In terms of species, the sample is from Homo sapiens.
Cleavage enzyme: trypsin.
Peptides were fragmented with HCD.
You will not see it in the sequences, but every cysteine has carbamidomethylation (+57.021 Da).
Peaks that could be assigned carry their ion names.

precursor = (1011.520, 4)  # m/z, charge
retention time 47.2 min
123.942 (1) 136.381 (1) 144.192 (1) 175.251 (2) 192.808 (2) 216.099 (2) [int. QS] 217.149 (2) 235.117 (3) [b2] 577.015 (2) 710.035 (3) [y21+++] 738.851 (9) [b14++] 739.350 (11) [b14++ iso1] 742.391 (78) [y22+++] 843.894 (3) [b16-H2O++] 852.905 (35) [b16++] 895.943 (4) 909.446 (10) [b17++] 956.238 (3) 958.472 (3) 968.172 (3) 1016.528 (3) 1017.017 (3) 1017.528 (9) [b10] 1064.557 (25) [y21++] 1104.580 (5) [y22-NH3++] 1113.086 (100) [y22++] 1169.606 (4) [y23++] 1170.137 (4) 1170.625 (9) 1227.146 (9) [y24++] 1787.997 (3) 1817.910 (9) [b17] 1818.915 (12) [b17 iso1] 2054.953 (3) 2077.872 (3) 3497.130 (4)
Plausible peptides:
* PHPSPTSLSLQSEDLDLPPGGPTQIISTRPSVEAFGGTR as its M+1 isotope	60%
Precursor neutral mass: 4042.051 Da (M+1 peak)